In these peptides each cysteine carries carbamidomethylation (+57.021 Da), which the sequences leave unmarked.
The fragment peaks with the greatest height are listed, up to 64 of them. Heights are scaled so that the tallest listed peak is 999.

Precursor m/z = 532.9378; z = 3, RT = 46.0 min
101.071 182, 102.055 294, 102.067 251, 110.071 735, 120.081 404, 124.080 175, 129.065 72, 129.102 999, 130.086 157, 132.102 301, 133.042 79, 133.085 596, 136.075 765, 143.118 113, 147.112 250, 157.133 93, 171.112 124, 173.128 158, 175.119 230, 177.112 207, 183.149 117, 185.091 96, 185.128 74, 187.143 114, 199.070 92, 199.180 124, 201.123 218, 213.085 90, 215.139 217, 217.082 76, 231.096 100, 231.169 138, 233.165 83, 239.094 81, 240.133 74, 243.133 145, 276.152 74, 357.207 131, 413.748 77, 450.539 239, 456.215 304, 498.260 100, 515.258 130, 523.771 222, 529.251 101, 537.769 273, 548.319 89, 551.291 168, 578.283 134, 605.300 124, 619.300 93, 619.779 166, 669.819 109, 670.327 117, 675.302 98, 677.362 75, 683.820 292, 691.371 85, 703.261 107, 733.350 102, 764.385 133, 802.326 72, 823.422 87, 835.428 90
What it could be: {"KVADHIGSEHYEVL": "likely, 70%", "anything else": "long shot, 30%"}
Neutral mass: 1595.792 Da
Fragment ions: y1 at 132.102; y2 at 231.169; b5 at 551.291; b5^2+ at 276.152; b10^2+ at 537.769; b11^2+ at 619.300; b12^2+ at 683.820; b13^2+ at 733.350; b10-17^2+ at 529.251; b12-17^2+ at 675.302; immonium E at 102.055; immonium H at 110.071; immonium Y at 136.075

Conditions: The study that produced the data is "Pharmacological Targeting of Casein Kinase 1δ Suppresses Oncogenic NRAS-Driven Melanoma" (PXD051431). Species sampled: Homo sapiens. The sample was digested using trypsin. Spectra were recorded on Q Exactive using HCD fragmentation.